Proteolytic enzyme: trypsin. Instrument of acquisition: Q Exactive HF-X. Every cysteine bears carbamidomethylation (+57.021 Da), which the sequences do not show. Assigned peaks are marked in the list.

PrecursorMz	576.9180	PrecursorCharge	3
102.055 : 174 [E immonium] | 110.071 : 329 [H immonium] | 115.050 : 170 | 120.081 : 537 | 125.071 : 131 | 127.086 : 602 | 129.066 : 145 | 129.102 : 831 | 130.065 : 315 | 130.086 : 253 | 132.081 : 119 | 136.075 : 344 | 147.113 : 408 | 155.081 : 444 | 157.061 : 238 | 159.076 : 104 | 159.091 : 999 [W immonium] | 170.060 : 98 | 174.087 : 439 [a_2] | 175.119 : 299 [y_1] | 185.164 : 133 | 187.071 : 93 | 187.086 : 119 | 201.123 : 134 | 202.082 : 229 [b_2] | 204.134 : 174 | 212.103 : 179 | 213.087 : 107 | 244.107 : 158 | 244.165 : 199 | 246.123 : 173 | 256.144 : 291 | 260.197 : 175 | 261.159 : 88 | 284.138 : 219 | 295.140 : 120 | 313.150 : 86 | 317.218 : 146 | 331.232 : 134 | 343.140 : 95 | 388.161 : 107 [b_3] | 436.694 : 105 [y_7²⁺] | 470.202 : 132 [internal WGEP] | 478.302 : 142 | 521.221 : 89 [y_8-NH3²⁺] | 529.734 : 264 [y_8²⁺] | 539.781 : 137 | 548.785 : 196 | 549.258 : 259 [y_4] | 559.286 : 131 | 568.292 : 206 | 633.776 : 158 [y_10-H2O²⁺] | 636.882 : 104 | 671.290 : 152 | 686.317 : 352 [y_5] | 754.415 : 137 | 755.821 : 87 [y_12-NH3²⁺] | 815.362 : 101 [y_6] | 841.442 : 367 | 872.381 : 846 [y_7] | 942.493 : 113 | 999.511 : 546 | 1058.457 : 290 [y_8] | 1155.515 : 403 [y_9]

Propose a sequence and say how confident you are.
NSWGEPWGEHGWMR (0.99)
Likely co-fragmented peptide: GPGTSFEFALK (2+, m/z 577.30): 147.11 [y_1] | 155.08 [b_2] | 212.10 [b_3] | 260.20 [y_2] | 313.15 [b_4] | 331.23 [y_3] | 478.30 [y_4] | 754.42 [y_6] | 841.44 [y_7] | 942.49 [y_8] | 999.51 [y_9]